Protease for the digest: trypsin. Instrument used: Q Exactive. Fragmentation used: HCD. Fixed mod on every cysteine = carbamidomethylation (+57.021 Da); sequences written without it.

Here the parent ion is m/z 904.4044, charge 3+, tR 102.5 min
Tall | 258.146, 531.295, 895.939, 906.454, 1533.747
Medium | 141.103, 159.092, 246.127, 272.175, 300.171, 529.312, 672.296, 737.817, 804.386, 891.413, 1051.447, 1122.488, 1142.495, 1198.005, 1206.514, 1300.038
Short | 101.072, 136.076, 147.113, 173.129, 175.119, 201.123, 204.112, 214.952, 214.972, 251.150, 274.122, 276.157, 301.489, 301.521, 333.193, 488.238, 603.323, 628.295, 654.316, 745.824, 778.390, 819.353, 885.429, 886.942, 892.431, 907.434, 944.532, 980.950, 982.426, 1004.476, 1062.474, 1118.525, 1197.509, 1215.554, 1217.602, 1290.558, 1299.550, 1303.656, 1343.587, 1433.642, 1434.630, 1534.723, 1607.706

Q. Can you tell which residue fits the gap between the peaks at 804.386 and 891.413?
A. The interval measures 87.027 and matches serine (S), residue mass 87.032.

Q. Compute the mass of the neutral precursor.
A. 2710.191 Da, which is the difference m/z − 1.00728 multiplied by 3.

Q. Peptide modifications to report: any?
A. No, none to report.

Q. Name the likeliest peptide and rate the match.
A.
  IWQCYRPGNEEGVACSGTDPTWK, probability 0.99

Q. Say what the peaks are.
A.
- 147.113: y1 +K
- 333.193: y2 +W
- 531.295: y4 +PT
- 804.386: y7 +GTD
- 891.413: y8 +S
- 1051.447: y9 +C
- 1122.488: y10 +A
- 980.950: y18^2
- 1062.474: y19^2 +Y
- 1142.495: y20^2 +C
- 1206.514: y21^2 +Q
- 1299.550: y22^2 +W
- 300.171: b2 +IW
- 907.434: b6
- 1004.476: b7 +P
- 1433.642: b11
- 745.824: b12^2 +G
- 1197.509: y21-H2O^2
- 1198.005: y21-NH3^2
- 1290.558: y22-H2O^2
- 272.175: a2
- 101.072: immonium Q
- 136.076: immonium Y
- 159.092: immonium W

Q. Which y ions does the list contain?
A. y1, y2, y4, y7, y8, y9, y10, y18, y19, y20, y21 and y22.

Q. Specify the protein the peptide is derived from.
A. Probable cytosolic iron-sulfur protein assembly protein CIAO1 (CIAO1, A0A8V0ZD81, Gallus gallus), residues 220 to 242.